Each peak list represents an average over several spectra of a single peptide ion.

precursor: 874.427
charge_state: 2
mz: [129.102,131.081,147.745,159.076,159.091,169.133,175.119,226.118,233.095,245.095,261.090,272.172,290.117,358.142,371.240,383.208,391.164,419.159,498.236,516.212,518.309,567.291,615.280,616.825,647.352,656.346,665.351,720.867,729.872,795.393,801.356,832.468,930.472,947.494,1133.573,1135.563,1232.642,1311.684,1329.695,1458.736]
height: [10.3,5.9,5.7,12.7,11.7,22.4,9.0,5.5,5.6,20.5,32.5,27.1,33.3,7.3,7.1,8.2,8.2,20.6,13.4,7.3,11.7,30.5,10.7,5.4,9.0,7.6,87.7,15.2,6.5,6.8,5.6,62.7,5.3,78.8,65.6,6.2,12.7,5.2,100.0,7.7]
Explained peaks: {"y1 +R": 175.12, "y2 +P": 272.17, "y3 +V": 371.24, "y4 +F": 518.31, "y5 +E": 647.35, "y7 +GK": 832.47, "y8 +N[Deamidated]": 947.49, "y9 +W": 1133.57, "y9++": 567.29, "y10 +V": 1232.64, "y10++": 616.83, "y11 +P": 1329.70, "y11++": 665.35, "y12 +E": 1458.74, "y12++": 729.87, "y13++ +M": 795.39, "b2 +SA": 159.08, "b3 +M": 290.12, "b4 +E": 419.16, "b5 +P": 516.21, "b6 +V": 615.28, "b7 +W": 801.36, "y8-NH3": 930.47, "y11-H2O": 1311.68, "y11-H2O++": 656.35, "y12-H2O++": 720.87, "a2": 131.08, "a4": 391.16, "internal-ME-CO": 233.10, "internal-ME": 261.09, "internal-MEP": 358.14, "internal-PVW": 383.21, "internal-PVWN[Deamidated]": 498.24, "W immonium": 159.09}
Likeliest peptide: SAMEPVWN[Deamidated]GKEFVPR
Chance of being right: 0.99
Mods: deamidation on N8
Theoretical neutral mass: 1746.8399 Da
Source protein: Dihydrolipoyllysine-residue acetyltransferase component of pyruvate dehydrogenase complex (aceF, P06959)
Location: 578-592

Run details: The sample was prepared from Escherichia coli. Precursors were fragmented using HCD.